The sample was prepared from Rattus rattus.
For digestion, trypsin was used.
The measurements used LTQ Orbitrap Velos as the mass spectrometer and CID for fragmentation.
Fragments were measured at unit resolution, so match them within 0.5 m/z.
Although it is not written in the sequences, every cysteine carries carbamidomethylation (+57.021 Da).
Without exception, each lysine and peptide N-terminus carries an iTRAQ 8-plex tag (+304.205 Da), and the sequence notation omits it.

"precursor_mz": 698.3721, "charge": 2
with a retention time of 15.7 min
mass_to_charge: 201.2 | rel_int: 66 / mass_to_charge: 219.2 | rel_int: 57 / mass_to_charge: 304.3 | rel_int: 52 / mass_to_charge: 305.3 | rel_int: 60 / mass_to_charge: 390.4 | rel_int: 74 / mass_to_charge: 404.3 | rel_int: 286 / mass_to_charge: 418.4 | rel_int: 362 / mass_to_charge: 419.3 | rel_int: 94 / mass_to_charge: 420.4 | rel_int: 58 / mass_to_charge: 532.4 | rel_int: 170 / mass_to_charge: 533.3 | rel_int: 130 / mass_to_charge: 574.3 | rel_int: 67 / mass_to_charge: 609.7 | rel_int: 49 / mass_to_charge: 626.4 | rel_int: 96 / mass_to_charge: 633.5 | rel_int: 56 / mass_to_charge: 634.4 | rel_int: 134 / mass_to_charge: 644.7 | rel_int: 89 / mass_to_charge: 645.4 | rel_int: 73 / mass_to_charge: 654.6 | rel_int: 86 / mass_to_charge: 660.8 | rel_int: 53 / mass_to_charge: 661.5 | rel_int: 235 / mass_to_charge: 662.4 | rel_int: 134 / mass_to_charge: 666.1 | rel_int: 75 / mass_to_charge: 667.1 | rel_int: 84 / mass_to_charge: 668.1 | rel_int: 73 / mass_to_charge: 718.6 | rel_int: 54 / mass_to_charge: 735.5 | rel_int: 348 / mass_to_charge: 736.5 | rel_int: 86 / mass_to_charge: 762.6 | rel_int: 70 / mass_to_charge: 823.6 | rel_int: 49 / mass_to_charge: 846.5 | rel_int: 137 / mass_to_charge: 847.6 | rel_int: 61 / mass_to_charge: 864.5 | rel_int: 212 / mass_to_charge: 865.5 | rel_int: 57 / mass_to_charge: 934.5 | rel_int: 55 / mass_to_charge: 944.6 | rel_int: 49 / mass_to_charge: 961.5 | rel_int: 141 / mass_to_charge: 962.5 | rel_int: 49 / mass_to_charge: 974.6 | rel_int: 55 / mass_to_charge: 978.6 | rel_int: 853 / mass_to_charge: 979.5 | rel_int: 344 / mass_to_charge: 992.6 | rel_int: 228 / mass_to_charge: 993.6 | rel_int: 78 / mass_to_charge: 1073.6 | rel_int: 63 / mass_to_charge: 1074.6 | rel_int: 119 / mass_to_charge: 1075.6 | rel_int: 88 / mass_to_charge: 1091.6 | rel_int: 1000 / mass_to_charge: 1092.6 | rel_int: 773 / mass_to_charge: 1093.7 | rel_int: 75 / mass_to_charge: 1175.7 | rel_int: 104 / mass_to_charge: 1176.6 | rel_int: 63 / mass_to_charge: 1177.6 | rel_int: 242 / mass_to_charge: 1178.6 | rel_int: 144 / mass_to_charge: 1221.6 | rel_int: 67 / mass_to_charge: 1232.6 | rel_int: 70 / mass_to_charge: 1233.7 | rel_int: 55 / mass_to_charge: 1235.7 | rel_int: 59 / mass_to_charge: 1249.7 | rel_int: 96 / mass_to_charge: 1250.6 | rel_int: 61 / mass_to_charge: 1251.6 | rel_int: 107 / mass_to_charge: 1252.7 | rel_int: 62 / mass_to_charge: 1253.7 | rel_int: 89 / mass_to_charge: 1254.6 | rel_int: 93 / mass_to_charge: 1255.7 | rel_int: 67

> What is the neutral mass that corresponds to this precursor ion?
1394.730 Da [(m/z − 1.00728) × 2].

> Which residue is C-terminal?
Arginine, symbol R.

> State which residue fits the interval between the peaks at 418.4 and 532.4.
The residue matching the gap of 114.0 is asparagine (N), residue mass 114.0.

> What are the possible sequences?
1. LNETTETQR (99%)

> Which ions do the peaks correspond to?
390.4,a1
404.3,y3
418.4,b1
419.3,b1+i
532.4,b2
533.3,y4
633.5,a3
634.4,y5
661.5,b3
662.4,b3+i
735.5,y6
736.5,y6+i
762.6,b4
846.5,b5-NH3
847.6,b5-NH3+i
864.5,y7
865.5,y7+i
961.5,y8-NH3
962.5,y8-NH3+i
974.6,b6-H2O
978.6,y8
979.5,y8+i
992.6,b6
993.6,b6+i
1093.7,b7
1221.6,b8

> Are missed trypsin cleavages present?
None were missed.

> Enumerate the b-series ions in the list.
b1, b2, b3, b4, b6, b7 and b8.